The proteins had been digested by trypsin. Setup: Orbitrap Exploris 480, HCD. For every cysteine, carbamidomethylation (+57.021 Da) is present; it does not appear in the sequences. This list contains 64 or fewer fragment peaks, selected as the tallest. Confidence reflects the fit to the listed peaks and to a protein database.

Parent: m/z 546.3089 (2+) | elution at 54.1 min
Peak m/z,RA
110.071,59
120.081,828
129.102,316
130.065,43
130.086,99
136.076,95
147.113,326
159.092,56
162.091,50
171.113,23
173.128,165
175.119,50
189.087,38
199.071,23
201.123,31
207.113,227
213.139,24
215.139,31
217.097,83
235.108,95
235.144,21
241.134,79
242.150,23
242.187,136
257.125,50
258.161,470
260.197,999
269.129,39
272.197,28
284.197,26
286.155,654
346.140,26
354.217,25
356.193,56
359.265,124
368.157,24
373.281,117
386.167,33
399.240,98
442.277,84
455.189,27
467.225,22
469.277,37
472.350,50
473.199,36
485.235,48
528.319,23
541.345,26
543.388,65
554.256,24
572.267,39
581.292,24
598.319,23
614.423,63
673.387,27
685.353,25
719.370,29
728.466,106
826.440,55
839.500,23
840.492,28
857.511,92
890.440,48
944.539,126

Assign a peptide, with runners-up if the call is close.
1) FSENAAVIIK	secure, 99%

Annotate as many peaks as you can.
- y2, 260.197
- Imm-F, 120.081
- y1, 147.113
- y1-H2O, 129.102
- a2, 207.113
- y2-H2O, 242.187
- y9, 944.539
- y3, 373.281
- y7, 728.466
- y1-NH3, 130.086
- b2, 235.108
- y8, 857.511
- b2-H2O, 217.097
- y5, 543.388
- y6, 614.423
- int NAAV, 356.193
- y4, 472.350
- int NAA, 257.125
- int ENAA, 386.167
- y5++, 272.197
- b3-H2O, 346.140
- int AVI, 284.197
- y8-H2O, 839.500
- int AV, 171.113
- int AAV, 242.150

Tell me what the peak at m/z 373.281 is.
Ion: y3. m/z: 373.281. Corresponds to the last 3 residues (IIK), charge 1+.

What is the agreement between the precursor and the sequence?
By calculation the m/z is 546.3084, which means an error of +0.9 ppm.